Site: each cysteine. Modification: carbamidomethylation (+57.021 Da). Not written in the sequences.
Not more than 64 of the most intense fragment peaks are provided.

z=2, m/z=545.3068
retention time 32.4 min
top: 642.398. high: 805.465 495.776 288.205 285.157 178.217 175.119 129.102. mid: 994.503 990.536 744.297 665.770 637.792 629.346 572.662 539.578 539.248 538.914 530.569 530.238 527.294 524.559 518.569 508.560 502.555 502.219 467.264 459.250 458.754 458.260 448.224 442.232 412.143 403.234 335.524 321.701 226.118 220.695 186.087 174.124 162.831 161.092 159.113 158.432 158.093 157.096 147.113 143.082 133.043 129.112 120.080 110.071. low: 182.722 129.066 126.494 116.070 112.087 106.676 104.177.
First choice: VGQYPKELR - confident, 99%
Modified residues: none | Molecular formula: C49H80N14O14 | Calculated monoisotopic mass: 1088.5978 Da | Precursor error: +1.1 ppm | Intensity explained: 51% | Cleavages seen: 6 of 8 | Residues the ladder does not order: P5-E7
Peaks accounted for:
112.087  imm R-NH3
129.102  a2
157.096  b2
158.093  y1-NH3
175.119  y1
186.087  GQ internal
285.157  b3
288.205  y2
321.701  y5++
403.234  y6++
448.224  b4
458.260  y7-H2O++
458.754  y7-NH3++
467.264  y7++
495.776  y8++
642.398  y5
805.465  y6
990.536  y8

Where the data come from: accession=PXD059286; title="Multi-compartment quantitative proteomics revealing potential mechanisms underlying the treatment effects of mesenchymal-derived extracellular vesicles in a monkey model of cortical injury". The biological source of the sample is Macaca mulatta. Conditions of this sample: material: depleted plasma; health: cortical injury of primary motor cortex; time: 14 days after injury (before second infusion). Cleavage enzyme: trypsin. Recorded with HCD fragmentation (instrument: Orbitrap Fusion Lumos).